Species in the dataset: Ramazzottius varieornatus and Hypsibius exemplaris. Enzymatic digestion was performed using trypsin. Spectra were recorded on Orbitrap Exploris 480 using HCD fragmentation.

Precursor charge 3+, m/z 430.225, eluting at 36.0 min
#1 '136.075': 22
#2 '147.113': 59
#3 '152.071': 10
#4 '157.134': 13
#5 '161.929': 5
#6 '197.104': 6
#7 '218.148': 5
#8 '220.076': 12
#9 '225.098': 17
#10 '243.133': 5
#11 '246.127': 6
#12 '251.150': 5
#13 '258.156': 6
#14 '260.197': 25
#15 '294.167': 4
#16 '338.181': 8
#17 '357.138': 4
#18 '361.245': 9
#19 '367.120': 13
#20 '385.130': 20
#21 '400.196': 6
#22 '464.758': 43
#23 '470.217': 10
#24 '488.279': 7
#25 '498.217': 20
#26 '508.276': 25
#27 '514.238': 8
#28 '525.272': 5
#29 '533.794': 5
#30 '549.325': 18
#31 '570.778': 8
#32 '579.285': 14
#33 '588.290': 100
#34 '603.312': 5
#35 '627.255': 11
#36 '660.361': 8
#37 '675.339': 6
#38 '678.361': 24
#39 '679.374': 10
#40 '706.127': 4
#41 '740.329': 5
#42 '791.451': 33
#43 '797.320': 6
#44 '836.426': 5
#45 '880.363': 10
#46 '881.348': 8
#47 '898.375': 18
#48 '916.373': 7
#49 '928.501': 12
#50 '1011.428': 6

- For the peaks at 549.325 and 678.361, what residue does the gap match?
  A difference of 129.036 is observed; it matches glutamate (E), residue mass 129.043.

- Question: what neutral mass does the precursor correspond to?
  1287.653 Da, calculated as (m/z − 1.00728) × 3.

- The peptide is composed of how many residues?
  11 residues.

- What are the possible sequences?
  IC(+57.02)SHLETSTLK (confidence 0.99)

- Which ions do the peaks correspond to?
  y1 = 147.113 | int SH-CO = 197.104 | int SH = 225.098 | int LE = 243.133 | a2 = 246.127 | int HL = 251.150 | y2 = 260.197 | int SHL = 338.181 | y3 = 361.245 | int C(+57.02)SH-H2O = 367.120 | int C(+57.02)SH = 385.130 | y8^2+ = 464.758 | a4 = 470.217 | b4 = 498.217 | y9^2+ = 508.276 | y5 = 549.325 | y10-H2O^2+ = 579.285 | y10^2+ = 588.290 | y6-H2O = 660.361 | y6 = 678.361 | y7 = 791.451